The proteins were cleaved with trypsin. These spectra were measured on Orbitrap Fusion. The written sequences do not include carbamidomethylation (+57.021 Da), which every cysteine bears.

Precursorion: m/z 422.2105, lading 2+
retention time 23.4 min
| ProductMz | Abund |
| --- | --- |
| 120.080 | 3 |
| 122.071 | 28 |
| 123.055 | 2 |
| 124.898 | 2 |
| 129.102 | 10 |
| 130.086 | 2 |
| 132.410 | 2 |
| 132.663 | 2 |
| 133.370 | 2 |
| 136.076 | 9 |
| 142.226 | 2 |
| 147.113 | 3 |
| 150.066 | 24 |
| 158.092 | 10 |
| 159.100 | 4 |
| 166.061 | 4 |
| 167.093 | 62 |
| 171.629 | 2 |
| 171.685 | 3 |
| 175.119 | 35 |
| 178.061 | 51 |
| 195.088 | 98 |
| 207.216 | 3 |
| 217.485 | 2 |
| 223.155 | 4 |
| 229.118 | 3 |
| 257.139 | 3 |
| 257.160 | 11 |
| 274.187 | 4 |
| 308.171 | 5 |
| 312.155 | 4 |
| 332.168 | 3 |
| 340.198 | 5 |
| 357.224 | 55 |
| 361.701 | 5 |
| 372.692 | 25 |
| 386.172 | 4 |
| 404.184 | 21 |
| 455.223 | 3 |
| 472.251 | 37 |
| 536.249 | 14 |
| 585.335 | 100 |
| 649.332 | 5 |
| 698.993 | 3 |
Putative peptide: GHLDM[Oxidation]VR
Match probability: 95%
Formula: C34H58N12O11S | Error: -0.5 ppm | Bond coverage: 4 of 6 | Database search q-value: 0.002 | Measured neutral mass: 842.406 Da | Order taken from the database: G1-H2, D4-M5
Ion assignments: {"158.092": "y1-NH3", "167.093": "a2", "175.119": "y1", "195.088": "b2", "257.160": "y2-NH3", "274.187": "y2", "308.171": "b3", "357.224": "y3-CH4SO", "472.251": "y4-CH4SO", "536.249": "y4", "585.335": "y5-CH4SO", "649.332": "y5"}